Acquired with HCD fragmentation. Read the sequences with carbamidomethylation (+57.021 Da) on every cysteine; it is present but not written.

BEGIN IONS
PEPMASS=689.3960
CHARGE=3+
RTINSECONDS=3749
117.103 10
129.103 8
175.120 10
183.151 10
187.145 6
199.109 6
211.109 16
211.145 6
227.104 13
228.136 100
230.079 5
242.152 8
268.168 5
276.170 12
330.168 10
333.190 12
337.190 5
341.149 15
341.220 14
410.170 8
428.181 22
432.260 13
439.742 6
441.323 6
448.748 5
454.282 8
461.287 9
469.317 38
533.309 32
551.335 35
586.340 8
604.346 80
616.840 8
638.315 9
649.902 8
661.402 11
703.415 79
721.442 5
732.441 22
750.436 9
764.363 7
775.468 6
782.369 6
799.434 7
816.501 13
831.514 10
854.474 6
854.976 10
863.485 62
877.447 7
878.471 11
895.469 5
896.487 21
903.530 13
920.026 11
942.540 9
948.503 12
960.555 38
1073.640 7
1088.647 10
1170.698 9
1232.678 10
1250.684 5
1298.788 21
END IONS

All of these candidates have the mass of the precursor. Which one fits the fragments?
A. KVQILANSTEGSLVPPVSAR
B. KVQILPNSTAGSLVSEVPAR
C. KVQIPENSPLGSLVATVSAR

C, sequence KVQIPENSPLGSLVATVSAR.

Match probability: 0.99
Marked peaks:
175.120 → y1+
333.190 → y3+
432.260 → y4+
533.309 → y5+
604.346 → y6+
703.415 → y7+
816.501 → y8+
903.530 → y9+
960.555 → y10+
1073.640 → y11+
1170.698 → y12+
799.434 → y16++
469.317 → b4+
896.487 → b8+
448.748 → b8++
1250.684 → b12+
586.340 → y6-H2O+
942.540 → y10-H2O+
211.145 → b2-NH3+
439.742 → b8-H2O++
1232.678 → b12-H2O+
616.840 → b12-H2O++
441.323 → a4+
199.109 → internal-PE-CO
227.104 → internal-PE
228.136 → internal-VQ
242.152 → internal-QI
268.168 → internal-PLG
341.149 → internal-PEN
341.220 → internal-VQI
428.181 → internal-PENS
638.315 → internal-PENSPL